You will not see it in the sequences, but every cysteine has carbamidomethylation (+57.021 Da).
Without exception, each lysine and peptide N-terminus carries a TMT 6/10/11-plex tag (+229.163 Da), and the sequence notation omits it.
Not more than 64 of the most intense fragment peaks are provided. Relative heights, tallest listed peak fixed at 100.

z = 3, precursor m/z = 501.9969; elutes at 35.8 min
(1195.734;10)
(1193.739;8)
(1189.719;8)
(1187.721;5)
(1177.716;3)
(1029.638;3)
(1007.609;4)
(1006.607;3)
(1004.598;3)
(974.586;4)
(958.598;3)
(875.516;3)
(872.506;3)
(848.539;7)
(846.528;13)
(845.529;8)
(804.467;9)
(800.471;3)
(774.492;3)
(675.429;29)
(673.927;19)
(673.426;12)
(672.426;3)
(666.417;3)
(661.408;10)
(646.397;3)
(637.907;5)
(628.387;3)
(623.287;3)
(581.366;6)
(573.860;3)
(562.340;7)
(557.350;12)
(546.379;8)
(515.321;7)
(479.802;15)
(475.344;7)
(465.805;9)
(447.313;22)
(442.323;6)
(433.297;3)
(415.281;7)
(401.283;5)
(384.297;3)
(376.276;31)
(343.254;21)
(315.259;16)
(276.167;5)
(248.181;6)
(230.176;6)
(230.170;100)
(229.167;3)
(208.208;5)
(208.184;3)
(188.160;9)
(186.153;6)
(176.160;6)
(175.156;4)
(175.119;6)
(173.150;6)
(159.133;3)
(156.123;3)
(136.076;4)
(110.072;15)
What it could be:
1. IKEEAVK, probability 98%
PTMs: only the fixed ones
Molecular formula: C60[13C]12H125N12[15N]3O18
Error: +3.2 ppm
Intensity explained: 46%
Bonds covered: 6 of 6
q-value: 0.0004
Source protein: Ribosomal L1 domain-containing protein 1 (RSL1D1, O76021)
Position in protein: 434-440
Precursor neutral mass: 1502.969 Da
Assigned peaks:
376.276	y1
475.344	y2
546.379	y3
675.429	y4
804.467	y5
581.366	y6++
343.254	b1
415.281	b3++
958.598	b4
479.802	b4++
1029.638	b5
515.321	b5++
315.259	a1
230.170	cleaved tag

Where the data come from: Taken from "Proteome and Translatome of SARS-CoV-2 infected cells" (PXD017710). The specimen is from Homo sapiens. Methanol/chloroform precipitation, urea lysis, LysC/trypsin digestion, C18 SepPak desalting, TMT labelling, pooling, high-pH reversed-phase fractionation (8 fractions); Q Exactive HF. Recorded for this sample: run type: fraction series; material: cells; fraction: 4. Digestion of the proteins employed trypsin. Instrument: Q Exactive HF, HCD.